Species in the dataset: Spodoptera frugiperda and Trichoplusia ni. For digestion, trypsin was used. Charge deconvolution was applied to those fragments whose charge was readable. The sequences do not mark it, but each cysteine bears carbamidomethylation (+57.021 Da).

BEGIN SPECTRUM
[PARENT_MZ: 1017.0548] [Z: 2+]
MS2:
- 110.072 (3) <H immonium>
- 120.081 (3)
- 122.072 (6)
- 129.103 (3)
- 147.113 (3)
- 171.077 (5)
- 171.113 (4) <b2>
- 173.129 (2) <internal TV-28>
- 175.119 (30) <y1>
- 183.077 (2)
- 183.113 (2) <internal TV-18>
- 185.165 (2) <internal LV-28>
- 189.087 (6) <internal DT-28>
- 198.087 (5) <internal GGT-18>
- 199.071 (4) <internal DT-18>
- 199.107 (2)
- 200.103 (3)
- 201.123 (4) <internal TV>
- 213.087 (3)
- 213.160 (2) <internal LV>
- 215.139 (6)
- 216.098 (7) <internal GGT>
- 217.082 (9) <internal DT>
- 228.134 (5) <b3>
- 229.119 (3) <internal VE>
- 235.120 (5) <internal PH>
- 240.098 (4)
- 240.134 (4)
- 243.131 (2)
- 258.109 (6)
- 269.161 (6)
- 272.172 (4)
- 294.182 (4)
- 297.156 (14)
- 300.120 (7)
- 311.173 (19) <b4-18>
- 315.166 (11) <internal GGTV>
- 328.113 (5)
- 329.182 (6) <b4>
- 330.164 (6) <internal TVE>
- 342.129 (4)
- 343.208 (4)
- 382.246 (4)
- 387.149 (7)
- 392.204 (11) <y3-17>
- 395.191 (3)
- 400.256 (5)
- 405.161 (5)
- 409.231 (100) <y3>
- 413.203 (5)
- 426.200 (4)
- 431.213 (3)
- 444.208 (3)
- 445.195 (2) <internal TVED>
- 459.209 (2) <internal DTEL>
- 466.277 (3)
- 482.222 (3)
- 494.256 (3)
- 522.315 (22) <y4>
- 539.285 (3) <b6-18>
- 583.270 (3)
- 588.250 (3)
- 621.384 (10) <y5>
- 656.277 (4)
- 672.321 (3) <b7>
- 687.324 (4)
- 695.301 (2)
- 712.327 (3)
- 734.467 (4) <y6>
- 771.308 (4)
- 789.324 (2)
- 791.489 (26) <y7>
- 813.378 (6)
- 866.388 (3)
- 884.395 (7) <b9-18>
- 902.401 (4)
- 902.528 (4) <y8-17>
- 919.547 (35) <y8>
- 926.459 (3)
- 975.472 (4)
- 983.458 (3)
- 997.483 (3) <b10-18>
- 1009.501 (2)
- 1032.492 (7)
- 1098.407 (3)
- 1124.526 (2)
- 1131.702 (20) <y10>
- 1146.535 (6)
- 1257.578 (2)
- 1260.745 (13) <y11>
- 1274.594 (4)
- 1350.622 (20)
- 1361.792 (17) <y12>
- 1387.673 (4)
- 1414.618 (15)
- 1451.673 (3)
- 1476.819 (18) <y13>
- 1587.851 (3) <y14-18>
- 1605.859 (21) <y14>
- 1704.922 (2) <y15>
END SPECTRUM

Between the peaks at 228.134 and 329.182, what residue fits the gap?
The separation is 101.048, consistent with threonine (T) at residue mass 101.048.

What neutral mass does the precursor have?
Neutral mass: 2032.095 Da; formula: (m/z − 1.00728) × 2.

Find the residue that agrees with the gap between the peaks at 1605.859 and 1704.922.
A gap of 99.063 fits valine (V), residue mass 99.068.

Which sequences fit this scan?
IGGTVEDTELVQGLVIPHR
Probability: 99%

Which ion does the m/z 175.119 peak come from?
The ion y1 gives the peak at m/z 175.119; it corresponds to the last residue (R), charge 1+.

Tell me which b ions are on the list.
b2, b3, b4 and b7.

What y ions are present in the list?
y1, y3, y4, y5, y6, y7, y8, y10, y11, y12, y13, y14 and y15.